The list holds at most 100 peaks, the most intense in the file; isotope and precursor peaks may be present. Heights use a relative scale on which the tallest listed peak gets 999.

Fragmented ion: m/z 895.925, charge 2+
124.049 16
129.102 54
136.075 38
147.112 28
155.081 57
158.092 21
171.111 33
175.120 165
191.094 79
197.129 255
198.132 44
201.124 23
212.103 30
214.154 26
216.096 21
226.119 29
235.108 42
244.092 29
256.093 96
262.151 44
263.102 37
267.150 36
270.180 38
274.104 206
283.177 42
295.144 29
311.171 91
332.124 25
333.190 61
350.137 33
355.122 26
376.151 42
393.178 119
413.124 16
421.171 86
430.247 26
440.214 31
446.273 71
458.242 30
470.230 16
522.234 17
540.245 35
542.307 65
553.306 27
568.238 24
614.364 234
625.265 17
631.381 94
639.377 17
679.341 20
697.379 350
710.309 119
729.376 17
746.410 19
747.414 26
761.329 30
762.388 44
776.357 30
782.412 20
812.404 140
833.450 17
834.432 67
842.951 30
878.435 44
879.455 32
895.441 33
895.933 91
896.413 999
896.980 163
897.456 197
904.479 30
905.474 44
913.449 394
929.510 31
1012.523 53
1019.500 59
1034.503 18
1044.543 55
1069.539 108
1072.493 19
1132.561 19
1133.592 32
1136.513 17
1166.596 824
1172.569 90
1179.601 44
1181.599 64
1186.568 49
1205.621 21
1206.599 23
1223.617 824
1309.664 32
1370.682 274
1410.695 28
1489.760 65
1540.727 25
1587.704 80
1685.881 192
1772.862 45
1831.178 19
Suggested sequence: ASDFFGPGVTDGGHLASR
Estimated probability: 0.99
Modified residues: none; Matched intensity: 51%; Source protein: NAD dependent epimerase/dehydratase family protein (SRIMR7_33150, A0ABY3ZB50); Location: 152-169; Protein's organism: Streptomyces rimosus
Explained peaks:
155.081  int GP
158.092  y1-17
175.120  y1
201.124  int VT
212.103  int GPG
235.108  int DF-28
256.093  b3-18
262.151  y2
263.102  int DF
267.150  int FF-28
274.104  b3
295.144  int FF
311.171  int GPGV
332.124  int SDF-18
333.190  y3
350.137  int SDF
393.178  a4
421.171  b4
446.273  y4
470.230  int PGVTD
540.245  a5
568.238  b5
625.265  b6
697.379  y7
761.329  b8-18
812.404  y8
895.933  p^2
913.449  y9
1012.523  y10
1069.539  y11
1166.596  y12
1205.621  y13-18
1206.599  y13-17
1223.617  y13
1370.682  y14

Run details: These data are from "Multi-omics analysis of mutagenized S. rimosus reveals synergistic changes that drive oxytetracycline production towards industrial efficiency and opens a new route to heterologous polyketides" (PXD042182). The origin of the sample is Streptomyces rimosus subsp. rimosus. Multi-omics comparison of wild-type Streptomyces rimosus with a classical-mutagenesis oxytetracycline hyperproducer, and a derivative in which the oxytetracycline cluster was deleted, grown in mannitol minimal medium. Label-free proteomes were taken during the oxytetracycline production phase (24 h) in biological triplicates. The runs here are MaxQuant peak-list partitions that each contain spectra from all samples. Sample details: material: cells. The digesting enzyme was trypsin. Tandem mass spectra were obtained on Q Exactive HF. Peaks come from MaxQuant's processed lists, in which most multiply charged fragments are given as 1+.